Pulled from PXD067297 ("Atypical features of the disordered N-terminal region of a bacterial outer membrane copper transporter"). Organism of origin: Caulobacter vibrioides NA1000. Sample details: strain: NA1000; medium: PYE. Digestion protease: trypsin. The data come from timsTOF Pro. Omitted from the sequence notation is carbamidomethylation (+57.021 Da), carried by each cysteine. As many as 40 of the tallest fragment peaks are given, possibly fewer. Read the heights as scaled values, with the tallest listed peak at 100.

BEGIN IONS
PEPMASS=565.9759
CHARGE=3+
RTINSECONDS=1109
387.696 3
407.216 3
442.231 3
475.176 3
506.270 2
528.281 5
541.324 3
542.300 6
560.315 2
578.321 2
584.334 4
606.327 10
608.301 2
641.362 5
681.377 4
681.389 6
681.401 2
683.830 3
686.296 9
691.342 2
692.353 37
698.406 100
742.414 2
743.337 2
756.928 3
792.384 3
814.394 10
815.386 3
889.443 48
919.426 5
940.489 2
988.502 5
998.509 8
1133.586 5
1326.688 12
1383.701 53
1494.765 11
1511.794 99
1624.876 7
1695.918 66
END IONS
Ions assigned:
407.216,y7 2+
528.281,y9 2+
542.300,b6
584.334,y5-NH3
606.327,y11 2+
641.362,b7
681.377,y6-NH3
683.830,y13-NH3 2+
692.353,y13 2+
698.406,y6
998.509,b10
1326.688,y12
1383.701,y13
1494.765,y14-NH3
1511.794,y14
1624.876,y15
1695.918,precursor
Peptide matches:
* AIKGDGVIEDPGVNRR: 99%
Chemical formula: C71H122N24O24
Calculated mass: 1694.9064 Da
Error: -0.3 ppm
Bond coverage: 9 of 15
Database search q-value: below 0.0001
Protein: Outer membrane lipoprotein Blc (CCNA_03011, A0A0H3CC38)
Protein positions: 80-95
Protein's organism: Caulobacter vibrioides
Order not shown by the fragments: I8-E9, P11-R16